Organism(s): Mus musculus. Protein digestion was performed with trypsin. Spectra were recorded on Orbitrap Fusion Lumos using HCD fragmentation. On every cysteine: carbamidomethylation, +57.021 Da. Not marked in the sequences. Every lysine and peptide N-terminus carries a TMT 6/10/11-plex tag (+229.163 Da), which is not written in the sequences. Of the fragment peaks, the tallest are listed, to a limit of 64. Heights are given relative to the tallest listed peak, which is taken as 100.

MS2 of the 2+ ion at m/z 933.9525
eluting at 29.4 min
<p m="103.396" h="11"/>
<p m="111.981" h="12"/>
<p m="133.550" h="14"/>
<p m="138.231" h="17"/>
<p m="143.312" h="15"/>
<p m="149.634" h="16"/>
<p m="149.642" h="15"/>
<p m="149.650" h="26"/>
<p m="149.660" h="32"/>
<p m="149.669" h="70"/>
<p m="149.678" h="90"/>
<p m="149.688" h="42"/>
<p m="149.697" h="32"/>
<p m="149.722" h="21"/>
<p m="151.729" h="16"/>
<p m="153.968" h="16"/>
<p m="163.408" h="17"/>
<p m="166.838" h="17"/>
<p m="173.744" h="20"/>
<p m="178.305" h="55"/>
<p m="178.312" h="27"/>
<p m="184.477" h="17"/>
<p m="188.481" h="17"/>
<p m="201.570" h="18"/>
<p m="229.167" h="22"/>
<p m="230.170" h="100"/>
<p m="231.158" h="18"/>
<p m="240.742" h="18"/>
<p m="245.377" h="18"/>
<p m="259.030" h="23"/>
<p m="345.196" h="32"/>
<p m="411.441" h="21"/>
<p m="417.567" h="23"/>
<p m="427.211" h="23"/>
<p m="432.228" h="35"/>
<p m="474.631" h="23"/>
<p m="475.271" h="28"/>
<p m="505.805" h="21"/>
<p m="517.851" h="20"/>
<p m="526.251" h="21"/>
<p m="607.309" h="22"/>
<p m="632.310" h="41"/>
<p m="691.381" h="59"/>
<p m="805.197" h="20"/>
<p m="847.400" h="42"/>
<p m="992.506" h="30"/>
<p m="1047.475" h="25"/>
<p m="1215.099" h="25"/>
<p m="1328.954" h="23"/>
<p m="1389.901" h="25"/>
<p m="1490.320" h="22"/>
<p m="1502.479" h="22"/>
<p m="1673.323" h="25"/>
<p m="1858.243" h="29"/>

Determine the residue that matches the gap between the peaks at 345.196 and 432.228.
Between the peaks lies a gap of 87.032, matching serine (S), for which the residue mass is 87.032.

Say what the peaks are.
691.38 y4
992.51 y7 +TAE
345.20 b1 +D
432.23 b2 +S
632.31 b4 +AE
1047.48 b8
475.27 a3
230.17 whole tag

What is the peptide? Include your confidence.
DSAENETAEGEEK (99%)